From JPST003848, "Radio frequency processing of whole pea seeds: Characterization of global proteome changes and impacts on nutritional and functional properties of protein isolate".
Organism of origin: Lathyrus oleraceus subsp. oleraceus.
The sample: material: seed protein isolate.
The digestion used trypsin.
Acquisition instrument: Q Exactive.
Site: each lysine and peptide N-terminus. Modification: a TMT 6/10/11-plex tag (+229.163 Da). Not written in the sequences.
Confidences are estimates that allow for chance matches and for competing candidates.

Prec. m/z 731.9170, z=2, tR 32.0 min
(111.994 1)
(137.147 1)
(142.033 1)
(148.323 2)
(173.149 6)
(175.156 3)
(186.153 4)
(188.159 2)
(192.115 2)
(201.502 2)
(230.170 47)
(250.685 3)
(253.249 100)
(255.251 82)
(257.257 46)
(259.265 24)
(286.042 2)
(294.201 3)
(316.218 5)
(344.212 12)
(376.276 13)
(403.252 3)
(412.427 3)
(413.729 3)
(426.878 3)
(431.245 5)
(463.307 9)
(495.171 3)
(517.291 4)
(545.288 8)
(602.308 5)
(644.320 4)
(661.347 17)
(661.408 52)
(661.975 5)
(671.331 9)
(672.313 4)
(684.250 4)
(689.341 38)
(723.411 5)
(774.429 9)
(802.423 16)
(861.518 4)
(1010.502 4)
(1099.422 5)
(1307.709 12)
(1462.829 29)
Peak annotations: 376.276 y1 +K; 463.307 y2 +S; 661.408 y4 +PT; 861.518 y6 +SL; 344.212 b1 +N; 431.245 b2 +S; 545.288 b3 +N; 602.308 b4 +G; 689.341 b5 +S; 802.423 b6 +L; 671.331 b5-H2O; 672.313 b5-NH3; 316.218 a1; 403.252 a2; 517.291 a3; 661.347 a5; 774.429 a6; 723.411 prec-NH3²⁺; 1462.829 prec; 230.170 intact tag
Match: NSNGSLPTSK - 99%
Formula: C56[13C]8H109N15[15N]2O21; Calculated mass: 1461.8193 Da; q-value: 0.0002